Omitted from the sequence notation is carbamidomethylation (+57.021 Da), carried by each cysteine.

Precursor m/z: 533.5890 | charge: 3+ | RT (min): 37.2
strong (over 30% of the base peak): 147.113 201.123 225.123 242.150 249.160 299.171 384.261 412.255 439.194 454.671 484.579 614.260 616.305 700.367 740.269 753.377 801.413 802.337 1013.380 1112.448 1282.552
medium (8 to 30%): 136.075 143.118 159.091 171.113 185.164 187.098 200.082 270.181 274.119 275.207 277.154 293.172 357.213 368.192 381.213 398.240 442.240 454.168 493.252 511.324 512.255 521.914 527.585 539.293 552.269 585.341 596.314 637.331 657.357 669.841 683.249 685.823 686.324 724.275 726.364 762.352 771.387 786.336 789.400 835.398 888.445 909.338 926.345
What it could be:
* DIHM[+15.9949]TPSTDFYKK - almost certain
Modifications: oxidation on M4; Monoisotopic mass: 1597.7446 Da; Precursor mass error: +0.3 ppm; Bond coverage: 8 of 12; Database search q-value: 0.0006
Identified fragments: 614.26 is b5, 700.37 is y5, 201.12 is a2, 801.41 is y6, 147.11 is y1, 136.08 is Imm-Y, 512.26 is precursor-CH4SO+++, 686.32 is y11++ 13C, 888.45 is y7, 493.25 is y8++, 585.34 is y4, 685.82 is y11++, 527.59 is precursor-H2O+++, 835.40 is b8-CH4SO, 293.17 is y4++, 275.21 is y2

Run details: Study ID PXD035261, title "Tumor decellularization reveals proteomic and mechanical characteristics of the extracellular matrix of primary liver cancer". The sample analysed here came from Homo sapiens. The study characterizes the extracellular matrix of primary liver cancers (hepatocellular carcinoma and cholangiocarcinoma) by decellularizing tumor and adjacent liver tissue and profiling the matrix proteome, alongside mechanical testing. Tumor and adjacent non-tumor matrix scaffolds from patients were analyzed by label-free proteomics, some with repeat injections. Protease used: trypsin. MS instrument: Orbitrap Fusion Lumos | fragmentation: HCD.